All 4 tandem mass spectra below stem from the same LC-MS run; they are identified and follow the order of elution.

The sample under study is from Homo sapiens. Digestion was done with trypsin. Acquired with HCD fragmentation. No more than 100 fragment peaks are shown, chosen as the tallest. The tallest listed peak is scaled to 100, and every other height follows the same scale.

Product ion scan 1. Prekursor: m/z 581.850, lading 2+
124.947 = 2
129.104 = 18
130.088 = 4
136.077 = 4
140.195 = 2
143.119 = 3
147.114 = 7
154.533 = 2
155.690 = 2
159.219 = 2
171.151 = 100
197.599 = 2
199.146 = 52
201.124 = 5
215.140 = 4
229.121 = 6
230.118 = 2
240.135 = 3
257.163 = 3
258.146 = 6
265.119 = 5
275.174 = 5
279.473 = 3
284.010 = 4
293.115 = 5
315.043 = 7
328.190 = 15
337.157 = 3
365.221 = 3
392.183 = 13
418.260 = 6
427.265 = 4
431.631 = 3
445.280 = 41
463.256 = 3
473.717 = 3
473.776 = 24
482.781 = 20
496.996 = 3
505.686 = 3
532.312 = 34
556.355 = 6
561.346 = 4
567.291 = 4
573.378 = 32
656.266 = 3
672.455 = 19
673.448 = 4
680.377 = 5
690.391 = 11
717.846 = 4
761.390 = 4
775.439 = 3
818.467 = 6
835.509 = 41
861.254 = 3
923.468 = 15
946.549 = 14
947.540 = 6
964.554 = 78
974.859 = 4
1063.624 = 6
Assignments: 129.10 = y1-H2O, 130.09 = y1-NH3, 136.08 = imm(Y), 147.11 = y1, 171.15 = a2, 199.15 = b2, 201.12 = int(VE-CO), 229.12 = int(VE), 257.16 = y2-H2O, 258.15 = y2-NH3, 265.12 = int(EY-CO), 275.17 = y2, 293.12 = int(EY), 328.19 = b3, 392.18 = int(VEY), 418.26 = y7²⁺, 445.28 = y4, 473.78 = y8-H2O²⁺, 482.78 = y8²⁺, 532.31 = y9²⁺, 556.36 = y5-NH3, 573.38 = y5, 775.44 = b7, 835.51 = y7, 946.55 = y8-H2O, 964.55 = y8, 1063.62 = y9
Leading candidate: VVEYVKGLQK
Estimated confidence: 0.99
PTMs: none | Matched intensity: 78% | Residues the ladder does not order: Y4-V5

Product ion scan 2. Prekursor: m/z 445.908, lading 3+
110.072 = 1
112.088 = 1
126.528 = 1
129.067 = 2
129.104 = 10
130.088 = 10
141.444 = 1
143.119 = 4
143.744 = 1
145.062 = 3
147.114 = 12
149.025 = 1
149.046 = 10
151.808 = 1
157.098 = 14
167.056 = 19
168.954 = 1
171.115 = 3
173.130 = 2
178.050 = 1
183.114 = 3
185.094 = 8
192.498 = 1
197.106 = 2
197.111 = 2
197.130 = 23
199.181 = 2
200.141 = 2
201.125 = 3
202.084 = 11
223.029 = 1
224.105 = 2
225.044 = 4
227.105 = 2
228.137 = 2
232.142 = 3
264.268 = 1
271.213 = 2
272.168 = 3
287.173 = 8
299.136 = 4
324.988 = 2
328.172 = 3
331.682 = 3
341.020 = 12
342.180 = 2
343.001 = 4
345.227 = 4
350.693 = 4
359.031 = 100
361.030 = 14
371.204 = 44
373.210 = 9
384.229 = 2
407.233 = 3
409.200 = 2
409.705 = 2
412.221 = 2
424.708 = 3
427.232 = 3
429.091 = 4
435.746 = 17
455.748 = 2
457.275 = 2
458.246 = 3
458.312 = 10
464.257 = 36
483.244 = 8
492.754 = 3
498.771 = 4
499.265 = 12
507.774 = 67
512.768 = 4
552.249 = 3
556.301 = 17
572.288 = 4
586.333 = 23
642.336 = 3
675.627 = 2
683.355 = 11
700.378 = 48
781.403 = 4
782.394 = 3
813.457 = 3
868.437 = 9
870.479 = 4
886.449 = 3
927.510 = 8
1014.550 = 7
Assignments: 112.09 = imm(R-NH3), 129.10 = y1-H2O, 130.09 = y1-NH3, 143.12 = int(GL-CO), 145.06 = int(SG), 147.11 = y1, 157.10 = int(PS-CO), 171.12 = int(GL), 185.09 = int(PS), 197.13 = a2, 200.14 = int(LN-CO), 202.08 = int(SGG), 227.11 = int(PE), 228.14 = int(LN), 299.14 = int(PSGG), 342.18 = y6-NH3²⁺, 350.69 = y6²⁺, 371.20 = y11³⁺, 373.21 = y3, 407.23 = y7²⁺, 412.22 = int(PSGGL), 427.23 = y8-NH3²⁺, 435.75 = y8²⁺, 455.75 = y9-NH3²⁺, 464.26 = y9²⁺, 498.77 = y10-H2O²⁺, 499.27 = y10-NH3²⁺, 507.77 = y10²⁺, 556.30 = y11²⁺, 586.33 = y5, 683.36 = y6-NH3, 700.38 = y6, 813.46 = y7, 870.48 = y8, 927.51 = y9, 1014.55 = y10
Leading candidate: (pyro)-QLPSGGLNGRPEK
Estimated confidence: 0.99
PTMs: cyclisation to pyroglutamate on the N-terminus | Matched intensity: 60% | Residues the ladder does not order: Q1-L2, G9-R10, P11-E12

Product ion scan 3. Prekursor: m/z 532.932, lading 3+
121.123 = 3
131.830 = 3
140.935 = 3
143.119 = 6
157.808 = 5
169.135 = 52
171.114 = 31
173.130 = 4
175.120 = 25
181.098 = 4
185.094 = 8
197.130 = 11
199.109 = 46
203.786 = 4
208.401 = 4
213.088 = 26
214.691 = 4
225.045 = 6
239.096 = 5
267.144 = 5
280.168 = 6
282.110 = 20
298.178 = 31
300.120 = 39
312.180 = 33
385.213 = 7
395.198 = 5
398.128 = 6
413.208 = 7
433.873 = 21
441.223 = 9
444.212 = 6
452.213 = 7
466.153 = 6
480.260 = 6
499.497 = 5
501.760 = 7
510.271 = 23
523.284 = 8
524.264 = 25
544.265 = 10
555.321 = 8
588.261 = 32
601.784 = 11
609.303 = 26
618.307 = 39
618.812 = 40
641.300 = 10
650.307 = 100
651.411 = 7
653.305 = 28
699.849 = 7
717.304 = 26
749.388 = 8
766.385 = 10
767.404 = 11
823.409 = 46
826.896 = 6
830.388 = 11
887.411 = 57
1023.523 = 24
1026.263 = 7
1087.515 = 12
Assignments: 169.14 = int(PV-CO), 171.11 = a2, 175.12 = y1, 181.10 = b2-H2O, 185.09 = int(PD-CO), 197.13 = int(PV), 199.11 = b2, 213.09 = int(PD), 280.17 = b3-H2O, 282.11 = int(PDS-H2O), 298.18 = b3, 300.12 = int(PDS), 312.18 = y2, 413.21 = int(PDSL), 433.87 = y11³⁺, 441.22 = y3, 444.21 = y7²⁺, 524.26 = y4-CH4SO, 544.27 = y9²⁺, 588.26 = y4, 601.78 = y10²⁺, 618.31 = y11-CH4SO²⁺, 618.81 = y11-CH4SO²⁺ M+1, 641.30 = y11-H2O²⁺, 650.31 = y11²⁺, 653.31 = y5-CH4SO, 699.85 = y12²⁺, 717.30 = y5, 749.39 = b8-H2O, 766.39 = y6-CH4SO, 767.40 = b8, 823.41 = y7-CH4SO, 830.39 = y6, 887.41 = y7, 1023.52 = y9-CH4SO
Leading candidate: TPVPDSLGLEM(ox)EHR
Estimated confidence: 0.99
PTMs: oxidation on M11 | Matched intensity: 81% | Residues the ladder does not order: T1-P2, S6-L7

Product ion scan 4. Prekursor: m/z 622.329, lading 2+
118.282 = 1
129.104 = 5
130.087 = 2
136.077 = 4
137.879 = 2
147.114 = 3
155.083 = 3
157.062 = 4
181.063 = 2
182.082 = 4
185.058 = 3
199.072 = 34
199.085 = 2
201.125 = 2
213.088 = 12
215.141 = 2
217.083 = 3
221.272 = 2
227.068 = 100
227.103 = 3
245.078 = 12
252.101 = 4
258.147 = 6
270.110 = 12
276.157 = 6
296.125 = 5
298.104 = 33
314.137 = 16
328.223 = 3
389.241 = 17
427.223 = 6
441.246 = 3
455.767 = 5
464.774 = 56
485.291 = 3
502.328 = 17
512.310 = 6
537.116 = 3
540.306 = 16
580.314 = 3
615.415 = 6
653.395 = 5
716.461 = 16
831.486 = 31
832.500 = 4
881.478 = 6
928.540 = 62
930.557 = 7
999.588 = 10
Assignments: 129.10 = y1-H2O, 130.09 = y1-NH3, 147.11 = y1, 213.09 = int(PD), 215.14 = int(TL), 217.08 = a2, 227.07 = b2-H2O, 245.08 = b2, 258.15 = y2-H2O, 276.16 = y2, 296.13 = int(PDT-H2O), 298.10 = b3-H2O, 314.14 = int(PDT), 328.22 = int(TLL), 389.24 = y3, 427.22 = int(PDTL), 455.77 = y8-H2O²⁺, 464.77 = y8²⁺, 502.33 = y4, 540.31 = int(PDTLL), 615.42 = y5, 653.40 = int(PDTLLL), 716.46 = y6, 831.49 = y7, 928.54 = y8, 999.59 = y9
Leading candidate: (ac)-SDAPDTLLLEK
Estimated confidence: 0.99
PTMs: acetylation on the N-terminus | Matched intensity: 79% | Residues the ladder does not order: S1-D2